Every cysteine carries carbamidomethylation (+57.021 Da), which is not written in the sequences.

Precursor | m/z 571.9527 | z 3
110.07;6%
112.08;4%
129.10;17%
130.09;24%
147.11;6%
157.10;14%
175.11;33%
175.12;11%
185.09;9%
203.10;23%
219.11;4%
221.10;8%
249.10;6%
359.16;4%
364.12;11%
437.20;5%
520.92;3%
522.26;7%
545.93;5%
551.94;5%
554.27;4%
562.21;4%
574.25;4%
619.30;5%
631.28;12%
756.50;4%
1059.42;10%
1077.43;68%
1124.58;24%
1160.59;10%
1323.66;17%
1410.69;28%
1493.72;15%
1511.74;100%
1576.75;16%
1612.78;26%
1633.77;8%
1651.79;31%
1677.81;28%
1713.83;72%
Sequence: TTTSYQRKEEESVR (99%)
Modifications: none; Chemical formula: C70H116N22O28; Matched intensity: 51%; Cleavages seen: 7 of 13; Protein match: Synaptopodin-2 (SYNPO2, Q9UMS6); Position in protein: 532-545; Species: Homo sapiens
Peak identities: 175.12 [y1], 619.30 [y5], 1160.59 [y9], 1323.66 [y10], 1410.69 [y11], 1511.74 [y12], 1612.78 [y13], 203.10 [b2], 1493.72 [y12-H2O], 185.09 [b2-H2O], 175.11 [a2], 1713.83 [p]

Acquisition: The sample analysed here came from Homo sapiens. Digest: trypsin. Mass spectrometer used: Q Exactive. Fragment m/z values are singly charged equivalents where a charge could be assigned, and as recorded otherwise.